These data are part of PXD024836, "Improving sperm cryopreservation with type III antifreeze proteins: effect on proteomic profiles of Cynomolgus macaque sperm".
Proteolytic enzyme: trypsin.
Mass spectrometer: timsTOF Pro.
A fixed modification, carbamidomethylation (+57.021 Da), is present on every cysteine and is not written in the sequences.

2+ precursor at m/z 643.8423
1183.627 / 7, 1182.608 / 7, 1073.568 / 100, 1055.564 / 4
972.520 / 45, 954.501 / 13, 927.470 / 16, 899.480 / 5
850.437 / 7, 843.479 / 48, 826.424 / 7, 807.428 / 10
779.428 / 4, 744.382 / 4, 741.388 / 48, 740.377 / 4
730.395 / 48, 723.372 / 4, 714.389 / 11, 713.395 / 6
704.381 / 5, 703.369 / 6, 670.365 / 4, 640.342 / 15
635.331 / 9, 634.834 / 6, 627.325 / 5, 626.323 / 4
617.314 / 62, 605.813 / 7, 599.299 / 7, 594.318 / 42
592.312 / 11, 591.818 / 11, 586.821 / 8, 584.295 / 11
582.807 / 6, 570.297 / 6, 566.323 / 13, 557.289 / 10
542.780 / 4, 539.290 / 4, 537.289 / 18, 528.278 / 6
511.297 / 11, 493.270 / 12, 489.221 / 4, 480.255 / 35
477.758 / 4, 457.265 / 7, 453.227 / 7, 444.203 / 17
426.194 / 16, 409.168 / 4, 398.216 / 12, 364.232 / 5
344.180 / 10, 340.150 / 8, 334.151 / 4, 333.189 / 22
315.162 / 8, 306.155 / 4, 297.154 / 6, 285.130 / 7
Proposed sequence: NVTEIIHFWK
Confidence: near certain
Precursor error: -9.2 ppm; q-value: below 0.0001; Observed mass: 1285.670 Da; Order not fixed by the main ion series: W9-K10
Explained peaks:
- 285.13: HF internal
- 297.15: b3-H2O
- 306.16: FW-CO internal
- 315.16: b3
- 333.19: y2
- 334.15: FW internal
- 344.18: TEI internal
- 364.23: IIH internal
- 398.22: IHF internal
- 426.19: b4-H2O
- 444.20: b4
- 457.27: TEII internal
- 480.26: y3
- 493.27: EIIH internal
- 511.30: IIHF internal
- 528.28: y8-H2O²⁺
- 537.29: y8²⁺
- 557.29: b5
- 584.30: IHFW internal
- 586.82: y9²⁺
- 599.30: y4-H2O
- 617.31: y4
- 634.83: precursor-H2O²⁺
- 635.33: precursor-NH3²⁺
- 670.37: b6
- 730.40: y5
- 779.43: a7
- 807.43: b7
- 843.48: y6
- 954.50: b8
- 972.52: y7
- 1055.56: y8-H2O
- 1073.57: y8